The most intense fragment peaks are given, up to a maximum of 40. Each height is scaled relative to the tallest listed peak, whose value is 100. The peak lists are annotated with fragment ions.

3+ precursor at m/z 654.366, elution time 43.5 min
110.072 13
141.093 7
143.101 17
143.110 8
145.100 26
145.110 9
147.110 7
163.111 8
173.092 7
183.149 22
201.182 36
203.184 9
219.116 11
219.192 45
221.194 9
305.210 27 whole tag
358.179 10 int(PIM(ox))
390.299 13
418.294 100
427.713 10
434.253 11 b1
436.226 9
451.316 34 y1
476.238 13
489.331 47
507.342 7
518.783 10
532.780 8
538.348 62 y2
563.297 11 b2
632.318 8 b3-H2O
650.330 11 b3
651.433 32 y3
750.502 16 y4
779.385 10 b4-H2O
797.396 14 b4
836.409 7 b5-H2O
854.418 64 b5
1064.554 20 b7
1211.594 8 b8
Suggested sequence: (itraq8)-EESFGPIM(ox)VISK(itraq8)
Conf.: 99%
PTMs: an iTRAQ 8-plex tag on the N-terminus, oxidation on M8 and an iTRAQ 8-plex tag on K12
Matched intensity: 43%
Cleavages seen: 10 of 11
Protein: 10-formyltetrahydrofolate dehydrogenase (C7M84_014802, A0A3R7PD39)
Residues: 814-825
Organism: Penaeus vannamei
Precursor neutral mass: 1960.076 Da
Order not fixed by the main ion series: P6-I7

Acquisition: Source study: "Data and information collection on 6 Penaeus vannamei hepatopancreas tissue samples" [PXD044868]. Species: Penaeus vannamei. Sample details: material: hepatopancreas; treatment: white spot syndrome virus infection; time: 12 h post infection. Protease for the digest: trypsin. Mass spectrometer used: Q Exactive HF.